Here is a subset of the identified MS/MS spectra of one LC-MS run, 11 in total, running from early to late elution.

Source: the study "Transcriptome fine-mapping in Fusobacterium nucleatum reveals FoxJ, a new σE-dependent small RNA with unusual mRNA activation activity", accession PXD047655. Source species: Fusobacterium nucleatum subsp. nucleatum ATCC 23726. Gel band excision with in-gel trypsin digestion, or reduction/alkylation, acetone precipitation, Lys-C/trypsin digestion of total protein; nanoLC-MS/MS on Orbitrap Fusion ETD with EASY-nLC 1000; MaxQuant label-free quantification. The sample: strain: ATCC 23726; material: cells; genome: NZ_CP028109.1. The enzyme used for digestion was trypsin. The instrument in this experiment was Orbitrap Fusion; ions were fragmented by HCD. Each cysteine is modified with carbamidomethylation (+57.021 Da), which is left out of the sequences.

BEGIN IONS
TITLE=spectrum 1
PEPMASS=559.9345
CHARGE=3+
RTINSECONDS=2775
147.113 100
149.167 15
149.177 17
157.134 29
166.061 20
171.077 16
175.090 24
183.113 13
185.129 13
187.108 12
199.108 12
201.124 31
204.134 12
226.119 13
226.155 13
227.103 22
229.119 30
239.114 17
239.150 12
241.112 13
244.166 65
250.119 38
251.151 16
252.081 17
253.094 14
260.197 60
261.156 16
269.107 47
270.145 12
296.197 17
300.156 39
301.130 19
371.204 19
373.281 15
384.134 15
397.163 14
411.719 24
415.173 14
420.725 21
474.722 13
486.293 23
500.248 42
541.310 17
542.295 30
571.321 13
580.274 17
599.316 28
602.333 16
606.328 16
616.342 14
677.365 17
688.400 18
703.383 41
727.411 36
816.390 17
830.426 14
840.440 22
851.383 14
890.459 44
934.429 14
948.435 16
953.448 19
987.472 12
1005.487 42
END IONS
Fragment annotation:
* 147.113 = y1 +K
* 260.197 = y2 +L
* 486.293 = y4 +PE
* 830.426 = y7 +NET
* 269.107 = b2 +MH
* 384.134 = b3 +D
* 241.112 = a2
Candidates:
1. MHDVVEHNETPELK [fairly confident, 90%]
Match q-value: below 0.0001 | Protein match: Large ribosomal subunit protein uL30 (rpmD, Q8RIH4)
Probably co-isolated: VRDEVKPTDDELMK [z=3] - b3 371.204, b4 500.248, b5 599.316, b6 727.411, y7 851.383, y8 948.435

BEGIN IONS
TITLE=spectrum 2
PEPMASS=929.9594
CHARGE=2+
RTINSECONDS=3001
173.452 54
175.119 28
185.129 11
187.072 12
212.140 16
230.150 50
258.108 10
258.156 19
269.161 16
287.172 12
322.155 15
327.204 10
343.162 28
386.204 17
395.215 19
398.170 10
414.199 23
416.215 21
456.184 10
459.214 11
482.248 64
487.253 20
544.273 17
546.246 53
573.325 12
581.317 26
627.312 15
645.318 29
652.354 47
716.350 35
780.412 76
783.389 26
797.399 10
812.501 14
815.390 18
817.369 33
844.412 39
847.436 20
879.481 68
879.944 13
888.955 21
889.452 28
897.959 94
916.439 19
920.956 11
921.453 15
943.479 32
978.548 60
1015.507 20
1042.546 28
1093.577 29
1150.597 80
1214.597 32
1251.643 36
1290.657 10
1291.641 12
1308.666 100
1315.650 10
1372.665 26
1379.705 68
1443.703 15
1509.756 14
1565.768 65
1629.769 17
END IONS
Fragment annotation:
* 175.119 = y1 +R
* 322.155 = y2 +M(+15.99)
* 459.214 = y3 +H
* 546.246 = y4 +S
* 716.350 = y6 +AV
* 844.412 = y7 +Q
* 943.479 = y8 +V
* 1042.546 = y9 +V
* 1315.650 = y12 +TGD
* 1372.665 = y13 +G
* 1443.703 = y14 +A
* 1629.769 = y16 +GE
* 815.390 = y16^2+
* 230.150 = b2 +TK
* 287.172 = b3 +G
* 416.215 = b4 +E
* 487.253 = b5 +A
* 544.273 = b6 +G
* 645.318 = b7 +T
* 817.369 = b9 +GD
* 916.439 = b10 +V
* 1015.507 = b11 +V
* 1214.597 = b13 +QA
* 258.156 = y2-64
* 395.215 = y3-64
* 482.248 = y4-64
* 581.317 = y5-64
* 652.354 = y6-64
* 780.412 = y7-64
* 879.481 = y8-64
* 978.548 = y9-64
* 1093.577 = y10-64
* 1150.597 = y11-64
* 1251.643 = y12-64
* 1308.666 = y13-64
* 1379.705 = y14-64
* 1565.768 = y16-64
* 783.389 = y16-64^2+
* 212.140 = b2-18
* 269.161 = b3-18
* 627.312 = b7-18
* 897.959 = parent-64^2+
* 920.956 = parent-18^2+
* 921.453 = parent-17^2+
* 258.108 = internal GEA
* 327.204 = internal VVQ
* 386.204 = internal KGEA
Candidates:
1. TKGEAGTGDVVQAVSHM(+15.99)R [confident, 99%]
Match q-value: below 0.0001 | Protein match: Pyridoxal 5'-phosphate synthase subunit PdxS (pdxS, Q8RDP7)

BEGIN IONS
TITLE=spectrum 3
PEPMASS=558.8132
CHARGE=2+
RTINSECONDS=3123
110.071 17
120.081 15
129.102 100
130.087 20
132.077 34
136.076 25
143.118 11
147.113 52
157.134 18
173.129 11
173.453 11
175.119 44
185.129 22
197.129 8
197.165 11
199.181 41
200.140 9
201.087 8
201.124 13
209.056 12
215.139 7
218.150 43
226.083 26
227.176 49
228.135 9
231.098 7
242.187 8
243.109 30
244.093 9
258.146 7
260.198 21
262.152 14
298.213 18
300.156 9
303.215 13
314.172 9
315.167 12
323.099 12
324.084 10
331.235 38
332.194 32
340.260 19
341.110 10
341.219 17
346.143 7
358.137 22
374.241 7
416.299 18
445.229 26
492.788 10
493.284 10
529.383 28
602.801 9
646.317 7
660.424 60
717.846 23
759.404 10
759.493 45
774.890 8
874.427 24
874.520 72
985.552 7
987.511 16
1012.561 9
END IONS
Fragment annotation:
* 175.119 = y1 +R
* 303.215 = y2 +K
* 416.299 = y3 +I
* 529.383 = y4 +L
* 660.424 = y5 +M
* 759.493 = y6 +V
* 874.520 = y7 +D
* 243.109 = b2 +NQ
* 358.137 = b3 +D
* 985.552 = y8-17
* 492.788 = y8-18^2+
* 493.284 = y8-17^2+
* 226.083 = b2-17
* 341.110 = b3-17
* 346.143 = internal DVM
Candidates:
1. NQDVMLIKR [confident, 99%]
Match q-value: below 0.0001 | Protein match: Large ribosomal subunit assembly factor BipA (typA, D5RAP1)

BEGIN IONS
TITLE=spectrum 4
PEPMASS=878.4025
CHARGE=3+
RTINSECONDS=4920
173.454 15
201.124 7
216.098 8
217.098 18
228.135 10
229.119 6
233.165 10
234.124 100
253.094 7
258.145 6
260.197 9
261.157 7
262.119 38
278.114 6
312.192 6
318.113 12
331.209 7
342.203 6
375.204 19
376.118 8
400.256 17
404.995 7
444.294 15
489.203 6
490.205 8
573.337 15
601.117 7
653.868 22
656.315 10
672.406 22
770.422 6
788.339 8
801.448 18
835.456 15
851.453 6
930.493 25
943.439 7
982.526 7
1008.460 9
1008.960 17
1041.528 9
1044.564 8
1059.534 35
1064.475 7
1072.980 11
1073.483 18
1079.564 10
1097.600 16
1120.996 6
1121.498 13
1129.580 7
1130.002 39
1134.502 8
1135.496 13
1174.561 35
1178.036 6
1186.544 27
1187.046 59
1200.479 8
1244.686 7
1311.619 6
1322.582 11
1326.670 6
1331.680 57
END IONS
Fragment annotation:
* 331.209 = y3 +VRG
* 444.294 = y4 +I
* 573.337 = y5 +E
* 672.406 = y6 +V
* 801.448 = y7 +E
* 930.493 = y8 +E
* 1059.534 = y9 +E
* 1174.561 = y10 +D
* 1311.619 = y11 +H
* 656.315 = y11^2+
* 1008.460 = y17^2+
* 1072.980 = y18^2+ +E
* 1130.002 = y19^2+ +N
* 1186.544 = y20^2+ +L
* 262.119 = b2 +NF
* 375.204 = b3 +L
* 1134.502 = b9
* 1322.582 = b11 +TS
* 1041.528 = y9-18
* 1064.475 = y18-17^2+
* 1120.996 = y19-18^2+
* 1121.498 = y19-17^2+
* 1178.036 = y20-17^2+
* 234.124 = a2
* 201.124 = internal EV-28
* 228.135 = internal LN
* 229.119 = internal EV
* 253.094 = internal HD
* 342.203 = internal VEI
* 1008.960 = y17^2+ isotope
* 1073.483 = y18^2+ isotope
* 1187.046 = y20^2+ isotope
Candidates:
1. NFLNEMNRDTSHDEEEVEIVRG [confident, 99%]
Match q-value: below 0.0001 | Protein match: Cell division protein SepF (HMPREF0397_0089, D5RA54)

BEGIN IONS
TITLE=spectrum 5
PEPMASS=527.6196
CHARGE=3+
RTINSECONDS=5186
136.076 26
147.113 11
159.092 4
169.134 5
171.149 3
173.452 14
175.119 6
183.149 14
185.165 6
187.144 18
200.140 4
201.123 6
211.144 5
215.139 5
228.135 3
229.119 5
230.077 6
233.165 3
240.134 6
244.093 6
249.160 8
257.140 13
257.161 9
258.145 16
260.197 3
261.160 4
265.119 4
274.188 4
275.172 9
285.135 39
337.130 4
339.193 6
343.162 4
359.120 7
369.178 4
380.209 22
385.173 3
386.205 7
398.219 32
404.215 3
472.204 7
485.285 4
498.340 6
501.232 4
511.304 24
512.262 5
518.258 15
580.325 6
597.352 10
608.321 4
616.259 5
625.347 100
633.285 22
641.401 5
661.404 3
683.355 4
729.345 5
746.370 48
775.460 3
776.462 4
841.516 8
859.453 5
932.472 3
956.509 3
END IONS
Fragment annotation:
* 147.113 = y1 +K
* 275.172 = y2 +Q
* 404.215 = y3 +E
* 518.258 = y4 +N
* 633.285 = y5 +D
* 746.370 = y6 +I
* 859.453 = y7 +L
* 956.509 = y8 +P
* 285.135 = b2 +HF
* 398.219 = b3 +I
* 511.304 = b4 +L
* 625.347 = b5 +N
* 257.161 = y2-18
* 258.145 = y2-17
* 386.205 = y3-18
* 501.232 = y4-17
* 616.259 = y5-17
* 729.345 = y6-17
* 380.209 = b3-18
* 608.321 = b5-17
* 257.140 = a2
* 597.352 = a5
* 183.149 = internal PL-28
* 200.140 = internal LN-28
* 201.123 = internal ID-28
* 211.144 = internal PL
* 228.135 = internal LN
* 229.119 = internal ID
* 230.077 = internal DN
* 233.165 = internal FI-28
* 244.093 = internal NE
* 261.160 = internal FI
* 343.162 = internal IDN
* 359.120 = internal DNE
* 472.204 = internal IDNE
Candidates:
1. HFILNPLIDNEQK [confident, 99%]
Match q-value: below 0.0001 | Protein match: ATP synthase subunit delta (atpH, Q8RGD9)

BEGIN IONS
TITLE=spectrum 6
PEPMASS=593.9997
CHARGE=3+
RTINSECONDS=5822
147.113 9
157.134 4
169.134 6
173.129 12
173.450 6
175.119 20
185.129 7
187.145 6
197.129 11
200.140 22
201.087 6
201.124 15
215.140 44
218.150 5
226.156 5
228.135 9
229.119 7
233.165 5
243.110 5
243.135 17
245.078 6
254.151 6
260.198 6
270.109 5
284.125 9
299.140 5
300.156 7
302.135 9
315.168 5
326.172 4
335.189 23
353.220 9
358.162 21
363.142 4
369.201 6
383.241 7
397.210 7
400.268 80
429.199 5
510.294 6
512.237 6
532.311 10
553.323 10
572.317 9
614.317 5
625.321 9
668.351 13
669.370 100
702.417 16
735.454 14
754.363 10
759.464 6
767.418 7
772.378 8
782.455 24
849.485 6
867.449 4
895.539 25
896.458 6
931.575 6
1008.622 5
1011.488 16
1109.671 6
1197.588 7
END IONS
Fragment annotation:
* 175.119 = y1 +R
* 400.268 = y3 +PK
* 572.317 = y5 +GD
* 669.370 = y6 +P
* 335.189 = y6^2+
* 782.455 = y7 +L
* 895.539 = y8 +L
* 1008.622 = y9 +I
* 1109.671 = y10 +T
* 243.135 = b2 +LE
* 358.162 = b3 +D
* 772.378 = b7
* 383.241 = y3-17
* 754.363 = b7-18
* 867.449 = b8-18
* 215.140 = a2
* 157.134 = internal IA-28
* 185.129 = internal IA
* 201.087 = internal AE
* 201.124 = internal DI-28
* 226.156 = internal PK
* 229.119 = internal DI
* 245.078 = internal ED
* 270.109 = internal PGD
* 284.125 = internal AET-18
* 302.135 = internal AET
* 429.199 = internal EDIA
Candidates:
1. LEDIAETILLPGDPKR [confident, 99%]
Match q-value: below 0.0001 | Protein match: Uridine phosphorylase (deoD, D5RD99)
Probably co-isolated: EIGVIASVDEVDAIGHR [z=3] - b3 300.156, y3 369.201, y5 553.323, y6 668.351, y7 767.418, y8 896.458, y9 1011.488, y11 1197.588

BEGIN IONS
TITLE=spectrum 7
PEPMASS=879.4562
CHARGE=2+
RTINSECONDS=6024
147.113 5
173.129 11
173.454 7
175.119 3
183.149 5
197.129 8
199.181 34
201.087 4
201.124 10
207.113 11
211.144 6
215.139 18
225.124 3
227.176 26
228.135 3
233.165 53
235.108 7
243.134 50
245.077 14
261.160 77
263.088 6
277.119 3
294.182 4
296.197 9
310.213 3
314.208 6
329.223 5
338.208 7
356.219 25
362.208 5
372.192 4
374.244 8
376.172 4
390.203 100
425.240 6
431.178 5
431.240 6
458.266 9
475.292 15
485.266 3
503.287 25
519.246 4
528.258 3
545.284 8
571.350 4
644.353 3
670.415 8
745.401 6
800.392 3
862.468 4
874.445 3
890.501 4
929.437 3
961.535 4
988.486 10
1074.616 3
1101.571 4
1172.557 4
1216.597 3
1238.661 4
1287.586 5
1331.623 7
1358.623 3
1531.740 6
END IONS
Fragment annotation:
* 147.113 = y1 +K
* 294.182 = y2 +F
* 431.240 = y3 +H
* 545.284 = y4 +N
* 644.353 = y5 +V
* 745.401 = y6 +T
* 874.445 = y7 +E
* 988.486 = y8 +N
* 1101.571 = y9 +I
* 1216.597 = y10 +D
* 1331.623 = y11 +D
* 1531.740 = y13 +SI
* 227.176 = b2 +II
* 314.208 = b3 +S
* 528.258 = y4-17
* 296.197 = b3-18
* 199.181 = a2
Candidates:
1. IISIDDINETVNHFK [confident, 99%]
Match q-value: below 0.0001 | Protein match: Fic family protein (HMPREF0397_0598, D5RBL3)

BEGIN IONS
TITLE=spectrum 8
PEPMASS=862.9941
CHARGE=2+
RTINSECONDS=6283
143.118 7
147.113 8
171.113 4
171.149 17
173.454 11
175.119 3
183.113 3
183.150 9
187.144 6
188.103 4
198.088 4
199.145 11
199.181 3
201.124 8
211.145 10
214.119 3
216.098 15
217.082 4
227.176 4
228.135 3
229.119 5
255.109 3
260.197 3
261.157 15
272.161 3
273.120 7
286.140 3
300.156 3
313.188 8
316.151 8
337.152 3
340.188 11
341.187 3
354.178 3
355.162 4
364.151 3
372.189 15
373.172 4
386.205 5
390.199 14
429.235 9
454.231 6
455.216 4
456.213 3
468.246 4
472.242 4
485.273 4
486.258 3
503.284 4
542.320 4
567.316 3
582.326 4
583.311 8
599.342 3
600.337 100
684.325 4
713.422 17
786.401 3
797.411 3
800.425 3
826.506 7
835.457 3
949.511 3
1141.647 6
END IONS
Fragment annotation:
* 147.113 = y1 +K
* 261.157 = y2 +N
* 390.199 = y3 +E
* 503.284 = y4 +I
* 600.337 = y5 +P
* 713.422 = y6 +I
* 826.506 = y7 +I
* 1141.647 = y10 +SDI
* 199.145 = b2 +VV
* 313.188 = b3 +N
* 786.401 = b8
* 372.189 = y3-18
* 373.172 = y3-17
* 485.273 = y4-18
* 486.258 = y4-17
* 582.326 = y5-18
* 583.311 = y5-17
* 454.231 = b5-17
* 567.316 = b6-17
* 171.149 = a2
* 143.118 = internal GL-28
* 171.113 = internal GL
* 183.113 = internal LS-18
* 183.150 = internal IP-28
* 188.103 = internal NT-28
* 198.088 = internal NT-18
* 199.181 = internal II-28
* 201.124 = internal LS
* 211.145 = internal IP
* 214.119 = internal VN
* 216.098 = internal NT
* 227.176 = internal II
* 229.119 = internal DI
* 255.109 = internal NTG-18
* 272.161 = internal TGL
* 273.120 = internal NTG
* 316.151 = internal LSD
* 340.188 = internal PIE
* 386.205 = internal NTGL
* 429.235 = internal LSDI
Candidates:
1. VVNTGLSDIIIPIENK [confident, 99%]
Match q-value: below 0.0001 | Protein match: Phenazine biosynthesis protein, PhzF family (phzF, D5RB85)

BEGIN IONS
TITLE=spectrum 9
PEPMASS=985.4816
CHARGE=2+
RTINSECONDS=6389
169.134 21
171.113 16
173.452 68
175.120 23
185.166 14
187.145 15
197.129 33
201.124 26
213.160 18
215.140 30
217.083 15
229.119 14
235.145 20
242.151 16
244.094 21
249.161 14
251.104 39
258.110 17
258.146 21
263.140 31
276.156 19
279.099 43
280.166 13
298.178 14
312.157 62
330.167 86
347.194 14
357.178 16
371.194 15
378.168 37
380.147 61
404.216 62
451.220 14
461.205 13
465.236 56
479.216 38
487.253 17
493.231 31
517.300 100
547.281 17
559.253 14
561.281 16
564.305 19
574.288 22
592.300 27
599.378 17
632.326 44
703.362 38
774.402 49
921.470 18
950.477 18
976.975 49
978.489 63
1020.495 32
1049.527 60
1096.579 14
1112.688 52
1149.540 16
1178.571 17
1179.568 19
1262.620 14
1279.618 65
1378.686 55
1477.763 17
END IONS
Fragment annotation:
* 175.120 = y1 +R
* 561.281 = y5
* 950.477 = y8 +EIF
* 1020.495 = b9
* 1149.540 = b10 +E
* 1262.620 = b11 +I
* 774.402 = b7-17
* 976.975 = parent-17^2+
Candidates:
1. RGYLGMLNDEIFPMTGR [fairly confident, 90%]
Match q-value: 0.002 | Protein match: ATP-dependent 6-phosphofructokinase (pfkA, Q8RG98)

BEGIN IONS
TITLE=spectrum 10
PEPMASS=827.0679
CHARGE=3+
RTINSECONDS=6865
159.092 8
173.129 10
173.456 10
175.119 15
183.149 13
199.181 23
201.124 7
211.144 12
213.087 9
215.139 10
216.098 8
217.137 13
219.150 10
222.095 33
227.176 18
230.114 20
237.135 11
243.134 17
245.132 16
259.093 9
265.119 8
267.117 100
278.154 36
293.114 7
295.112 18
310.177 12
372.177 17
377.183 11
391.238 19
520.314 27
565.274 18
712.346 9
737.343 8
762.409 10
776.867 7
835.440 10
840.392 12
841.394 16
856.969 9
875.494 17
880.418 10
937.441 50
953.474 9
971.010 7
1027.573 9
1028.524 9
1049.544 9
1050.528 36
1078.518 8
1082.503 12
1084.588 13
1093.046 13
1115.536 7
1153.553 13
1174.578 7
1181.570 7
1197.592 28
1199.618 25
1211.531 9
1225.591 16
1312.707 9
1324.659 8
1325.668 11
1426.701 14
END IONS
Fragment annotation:
* 278.154 = y2 +MK
* 391.238 = y3 +I
* 762.409 = y6 +EEI
* 875.494 = y7 +L
* 856.969 = y14^2+
* 971.010 = y16^2+ +NN
* 1028.524 = y17^2+ +D
* 1093.046 = y18^2+ +E
* 1174.578 = y19^2+ +Y
* 295.112 = b2 +MY
* 267.117 = a2
* 372.177 = internal LEE
Candidates:
1. MYEDNNPRLENEVLEEIIMK [fairly confident, 90%]
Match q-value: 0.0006 | Protein match: Enhanced serine sensitivity protein SseB (HMPREF0397_0422, D5RB37)
Probably co-isolated: IITQFLGSLDNFER [z=2] - y1 175.119, b2 227.176, y4 565.274, y7 880.418, y8 937.441, y9 1050.528, y10 1197.592, y12 1426.701

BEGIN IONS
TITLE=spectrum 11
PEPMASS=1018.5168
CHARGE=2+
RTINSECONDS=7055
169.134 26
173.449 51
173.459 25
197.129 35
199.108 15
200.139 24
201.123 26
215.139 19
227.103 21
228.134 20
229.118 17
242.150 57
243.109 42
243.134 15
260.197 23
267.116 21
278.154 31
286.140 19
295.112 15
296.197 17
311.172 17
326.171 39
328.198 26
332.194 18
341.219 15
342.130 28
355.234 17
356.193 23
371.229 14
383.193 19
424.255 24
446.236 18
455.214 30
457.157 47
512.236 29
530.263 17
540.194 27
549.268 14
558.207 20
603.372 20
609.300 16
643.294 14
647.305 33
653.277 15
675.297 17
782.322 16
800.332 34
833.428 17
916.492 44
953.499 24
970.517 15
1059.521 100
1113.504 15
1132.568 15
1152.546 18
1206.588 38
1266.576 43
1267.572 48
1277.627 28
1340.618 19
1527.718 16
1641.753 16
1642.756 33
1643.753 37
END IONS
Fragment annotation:
* 332.194 = y3 +NAK
* 446.236 = y4 +N
* 609.300 = y5 +Y
* 1113.504 = y9
* 1340.618 = y11 +LN
* 243.109 = b3 +GAN
* 356.193 = b4 +I
* 200.139 = y2-18
* 201.123 = y2-17
* 328.198 = a4
Candidates:
1. GANILNILNFENNYNNAK [fairly confident, 90%]
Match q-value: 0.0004 | Protein match: DNA 3'-5' helicase (pcrA, D5RAK1)